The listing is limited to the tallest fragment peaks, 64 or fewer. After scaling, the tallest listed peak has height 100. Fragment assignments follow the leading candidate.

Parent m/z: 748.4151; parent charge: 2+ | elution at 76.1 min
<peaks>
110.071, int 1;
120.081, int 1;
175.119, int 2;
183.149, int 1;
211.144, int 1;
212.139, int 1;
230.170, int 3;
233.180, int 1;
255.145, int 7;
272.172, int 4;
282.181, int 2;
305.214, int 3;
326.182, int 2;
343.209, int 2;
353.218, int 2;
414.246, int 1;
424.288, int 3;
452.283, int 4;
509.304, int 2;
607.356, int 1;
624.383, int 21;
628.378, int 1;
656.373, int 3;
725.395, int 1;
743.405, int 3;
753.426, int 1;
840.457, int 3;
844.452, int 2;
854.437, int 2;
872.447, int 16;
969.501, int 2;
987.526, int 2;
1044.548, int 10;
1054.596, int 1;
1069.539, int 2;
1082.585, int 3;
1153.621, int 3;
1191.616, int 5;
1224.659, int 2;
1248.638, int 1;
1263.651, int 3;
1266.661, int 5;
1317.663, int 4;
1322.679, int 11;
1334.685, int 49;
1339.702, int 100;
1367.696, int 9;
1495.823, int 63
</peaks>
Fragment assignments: 175.119 -> y1+ +R | 272.172 -> y2+ +P | 343.209 -> y3+ +A | 414.246 -> y4+ +A | 624.383 -> y6+ +PL | 753.426 -> y7+ +E | 840.457 -> y8+ +S | 987.526 -> y9+ +F | 1044.548 -> y10+ +G | 452.283 -> b1+ +[TMTpro]-F | 509.304 -> b2+ +G | 656.373 -> b3+ +F | 743.405 -> b4+ +S | 872.447 -> b5+ +E | 969.501 -> b6+ +P | 1082.585 -> b7+ +L | 1153.621 -> b8+ +A | 1224.659 -> b9+ +A | 255.145 -> y2-NH3+ | 326.182 -> y3-NH3+ | 607.356 -> y6-NH3+ | 725.395 -> b4-H2O+ | 854.437 -> b5-H2O+ | 424.288 -> a1+ | 628.378 -> a3+ | 844.452 -> a5+ | 1054.596 -> a7+ | 1495.823 -> parent+ | 282.181 -> internal PLA | 353.218 -> internal PLAA | 120.081 -> imm(F) | 305.214 -> intact tag
Putative peptide: [TMTpro]-FGFSEPLAAPR
Conf.: very high
Close rivals: -
Modified residues: a TMTpro tag on the N-terminus
Molecular formula: C64[13C]7H107N15[15N]2O18
Precursor mass error: +0.1 ppm
Intensity explained: 47%
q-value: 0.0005
Measured neutral mass: 1494.816 Da
Termini: one end was not made by the enzyme
Order not fixed by the main ion series: none

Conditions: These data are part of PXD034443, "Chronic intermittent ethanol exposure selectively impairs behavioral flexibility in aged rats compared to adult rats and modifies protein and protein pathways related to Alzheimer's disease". The biological source of the sample is Rattus norvegicus. The sample: material: hippocampus; time: young adult (8 weeks old at start); tmt mix: ethanol gavage and water gavage rats; fraction: 10. The proteins were cleaved with trypsin. The mass spectrometer used for acquisition was Q Exactive HF.